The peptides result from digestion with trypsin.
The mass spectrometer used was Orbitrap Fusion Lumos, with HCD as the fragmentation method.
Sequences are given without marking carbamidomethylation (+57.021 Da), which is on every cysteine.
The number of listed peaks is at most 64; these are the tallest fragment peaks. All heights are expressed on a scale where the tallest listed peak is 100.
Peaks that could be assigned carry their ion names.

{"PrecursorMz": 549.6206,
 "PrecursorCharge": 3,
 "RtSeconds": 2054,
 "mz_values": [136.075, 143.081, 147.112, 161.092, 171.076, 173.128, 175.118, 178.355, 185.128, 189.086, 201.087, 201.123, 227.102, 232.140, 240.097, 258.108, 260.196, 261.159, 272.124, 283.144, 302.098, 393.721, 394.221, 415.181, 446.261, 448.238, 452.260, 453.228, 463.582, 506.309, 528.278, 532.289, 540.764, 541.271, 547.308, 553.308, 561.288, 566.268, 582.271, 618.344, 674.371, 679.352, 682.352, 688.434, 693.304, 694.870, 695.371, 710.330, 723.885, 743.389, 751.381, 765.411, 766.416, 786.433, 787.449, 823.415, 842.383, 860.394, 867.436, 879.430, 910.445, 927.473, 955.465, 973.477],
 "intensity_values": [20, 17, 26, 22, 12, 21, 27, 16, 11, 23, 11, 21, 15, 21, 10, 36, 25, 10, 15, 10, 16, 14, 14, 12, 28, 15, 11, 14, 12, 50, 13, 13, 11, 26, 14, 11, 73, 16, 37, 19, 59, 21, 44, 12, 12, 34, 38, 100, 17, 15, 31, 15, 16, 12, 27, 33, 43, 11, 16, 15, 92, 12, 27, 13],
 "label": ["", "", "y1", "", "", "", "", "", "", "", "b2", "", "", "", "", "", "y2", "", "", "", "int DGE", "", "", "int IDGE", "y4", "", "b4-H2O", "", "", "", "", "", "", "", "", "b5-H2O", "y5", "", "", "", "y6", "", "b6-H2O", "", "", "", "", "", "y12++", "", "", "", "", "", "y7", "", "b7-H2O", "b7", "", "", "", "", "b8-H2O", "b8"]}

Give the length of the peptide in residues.
The peptide is 14 residues long.

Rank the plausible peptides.
EAIRTECLIDGELK 0.99

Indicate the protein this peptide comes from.
Protoporphyrinogen oxidase 1, chloroplastic (PPOX1, P55826), residues 375 to 388; the same sequence is also encoded elsewhere (other genes: 1).

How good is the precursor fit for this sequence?
Referenced to the computed m/z of 549.6188, the error is +3.3 ppm.

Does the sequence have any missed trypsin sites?
After R4; 1 in total.

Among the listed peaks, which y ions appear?
y1, y2, y4, y5, y6, y7 and y12.